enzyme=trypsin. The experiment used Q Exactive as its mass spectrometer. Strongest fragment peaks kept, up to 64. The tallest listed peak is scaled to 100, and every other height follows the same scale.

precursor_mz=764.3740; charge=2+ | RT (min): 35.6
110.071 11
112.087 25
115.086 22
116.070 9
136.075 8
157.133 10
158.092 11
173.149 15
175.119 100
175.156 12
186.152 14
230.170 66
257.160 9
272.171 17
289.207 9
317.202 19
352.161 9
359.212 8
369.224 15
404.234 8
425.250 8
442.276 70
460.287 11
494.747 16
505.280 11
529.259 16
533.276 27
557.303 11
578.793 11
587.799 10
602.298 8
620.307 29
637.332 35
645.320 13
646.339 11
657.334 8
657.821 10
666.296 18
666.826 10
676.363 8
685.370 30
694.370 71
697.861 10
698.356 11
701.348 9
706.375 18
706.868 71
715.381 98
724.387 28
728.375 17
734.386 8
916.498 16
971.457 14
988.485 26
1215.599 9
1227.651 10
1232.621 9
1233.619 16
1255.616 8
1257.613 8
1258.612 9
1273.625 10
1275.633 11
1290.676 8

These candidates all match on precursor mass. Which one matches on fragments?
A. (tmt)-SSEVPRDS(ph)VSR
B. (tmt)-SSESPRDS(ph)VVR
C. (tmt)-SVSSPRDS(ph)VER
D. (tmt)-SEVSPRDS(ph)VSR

Candidate B, (tmt)-SSESPRDS(ph)VVR. Counting the matched b and y ions gives 4 for A, 7 for B, 2 for C and 2 for D.

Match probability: 0.99
Assigned peaks: immonium R-17 (112.09); y1-17 (158.09); y1 (175.12); cleaved tag (230.17); y2-17 (257.16); a1 (289.21); b1 (317.20); b2 (404.23); y4-98 (442.28); b7^2 (494.75); a3 (505.28); b8-98^2 (529.26); b3 (533.28); y5-98 (557.30); b9-98^2 (578.79); b4-18 (602.30); b4 (620.31); p-98^2 (715.38); b7-17 (971.46); b7 (988.49)